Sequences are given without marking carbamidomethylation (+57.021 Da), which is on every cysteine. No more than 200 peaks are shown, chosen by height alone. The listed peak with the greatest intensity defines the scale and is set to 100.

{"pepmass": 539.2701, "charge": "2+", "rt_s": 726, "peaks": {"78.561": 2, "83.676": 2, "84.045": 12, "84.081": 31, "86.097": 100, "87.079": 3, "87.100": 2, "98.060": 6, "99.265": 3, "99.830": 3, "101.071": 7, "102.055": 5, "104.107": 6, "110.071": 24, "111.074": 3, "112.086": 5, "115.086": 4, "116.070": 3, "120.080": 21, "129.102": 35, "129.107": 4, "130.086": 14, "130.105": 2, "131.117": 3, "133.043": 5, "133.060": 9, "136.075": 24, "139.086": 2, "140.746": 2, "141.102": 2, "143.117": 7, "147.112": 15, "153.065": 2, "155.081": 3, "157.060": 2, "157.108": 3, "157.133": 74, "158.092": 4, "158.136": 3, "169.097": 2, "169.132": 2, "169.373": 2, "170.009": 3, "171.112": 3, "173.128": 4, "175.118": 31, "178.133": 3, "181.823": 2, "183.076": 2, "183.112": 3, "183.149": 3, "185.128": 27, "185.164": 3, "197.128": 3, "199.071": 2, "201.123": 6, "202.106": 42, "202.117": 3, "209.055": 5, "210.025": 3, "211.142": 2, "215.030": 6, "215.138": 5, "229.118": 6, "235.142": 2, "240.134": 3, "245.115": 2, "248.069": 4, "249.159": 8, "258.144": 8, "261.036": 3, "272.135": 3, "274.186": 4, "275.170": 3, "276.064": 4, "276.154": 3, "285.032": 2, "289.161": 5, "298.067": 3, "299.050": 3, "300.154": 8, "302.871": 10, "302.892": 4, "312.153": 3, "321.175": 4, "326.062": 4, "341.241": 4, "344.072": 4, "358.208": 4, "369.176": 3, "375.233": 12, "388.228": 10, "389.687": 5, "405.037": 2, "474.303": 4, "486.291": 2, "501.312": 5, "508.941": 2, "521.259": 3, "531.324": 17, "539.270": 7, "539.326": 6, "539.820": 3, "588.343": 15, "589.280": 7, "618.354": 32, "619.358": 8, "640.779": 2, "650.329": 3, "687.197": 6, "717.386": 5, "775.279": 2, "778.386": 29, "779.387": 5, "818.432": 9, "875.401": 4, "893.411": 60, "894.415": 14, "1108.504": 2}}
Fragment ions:
175.118  y1+ +R
274.186  y2+ +V
375.233  y3+ +T
474.303  y4+ +V
531.324  y5+ +G
618.354  y6+ +S
778.386  y7+ +C
893.411  y8+ +D
185.128  b2+ +AL
300.154  b3+ +D
157.108  y1-H2O+
158.092  y1-NH3+
358.208  y3-NH3+
875.401  y8-H2O+
157.133  a2+
539.270  precursor++
173.128  internal VT-CO
183.112  internal VT-H2O
201.123  internal VT
229.118  internal LD
240.134  internal GVT-H2O
248.069  internal CS
258.144  internal GVT
276.064  internal DC
86.097  imm. L/I
112.086  imm. R-NH3
133.043  imm. C(cam)
87.100  imm. L/I 13C
158.136  a2+ 13C
619.358  y6+ 13C
779.387  y7+ 13C
894.415  y8+ 13C
Assignment: ALDCSGVTVR (99%)
Mods: only the fixed ones
Chemical formula: C43H76N14O16S
Monoisotopic mass: 1076.5284 Da
Matched intensity: 49%
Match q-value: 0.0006
Source protein: Nicotinate phosphoribosyltransferase (Naprt, Q8CC86)
Protein positions: 98-107
Species: Mus musculus
Precursor neutral mass: 1076.526 Da

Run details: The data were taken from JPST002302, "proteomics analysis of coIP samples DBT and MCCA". Taxonomy: Mus musculus. The sample: treatment: anti-DBT antibody pull-down. For digestion, trypsin was used. Spectra were acquired by HCD fragmentation; the instrument was Q Exactive.